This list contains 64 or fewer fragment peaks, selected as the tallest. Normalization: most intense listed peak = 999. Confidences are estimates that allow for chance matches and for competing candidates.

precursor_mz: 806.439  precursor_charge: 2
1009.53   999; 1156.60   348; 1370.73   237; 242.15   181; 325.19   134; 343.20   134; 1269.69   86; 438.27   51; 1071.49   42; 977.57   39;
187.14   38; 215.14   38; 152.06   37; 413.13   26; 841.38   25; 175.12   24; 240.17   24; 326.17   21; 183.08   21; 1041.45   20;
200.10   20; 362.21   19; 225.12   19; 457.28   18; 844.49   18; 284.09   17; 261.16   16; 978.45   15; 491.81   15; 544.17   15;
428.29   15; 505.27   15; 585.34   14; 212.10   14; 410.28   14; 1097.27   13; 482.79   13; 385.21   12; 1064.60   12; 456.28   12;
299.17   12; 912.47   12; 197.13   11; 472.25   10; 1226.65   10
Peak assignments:
y1 175.12
y8 912.47
y9 1009.53
y9 2+ 505.27
y10 1156.60
y11 1269.69
y12 1370.73
b2 242.15
b3 343.20
b4 456.28
b2-NH3 225.12
b3-H2O 325.19
b3-NH3 326.17
b4-H2O 438.27
b5-H2O 585.34
a4 428.29
int TL-CO 187.14
int TL-H2O 197.13
int TL 215.14
int LF 261.16
int TLF 362.21
int PSTV 385.21
Suggested sequence: LQTLFPSTVSTVYR
Confidence: 0.90
Formula: C74H118N18O22 | Monoisotopic mass: 1610.8668 Da | Explained intensity: 84% | Cleavages seen: 6 of 13 | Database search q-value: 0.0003 | From protein: Cytoplasmic tRNA 2-thiolation protein 2 (Ctu2, Q3U308) | Location: 359-372 | Species: Mus musculus | Observed mass: 1610.863 Da | Stretches of unproven order: L1-Q2, S7-Y13

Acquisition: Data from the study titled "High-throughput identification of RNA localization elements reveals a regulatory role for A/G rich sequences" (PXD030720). The sample originates from Mus musculus. The digestion used trypsin. Run on Q Exactive HF. Processing: isotope clusters collapsed and converted to charge 1; other peaks left as measured.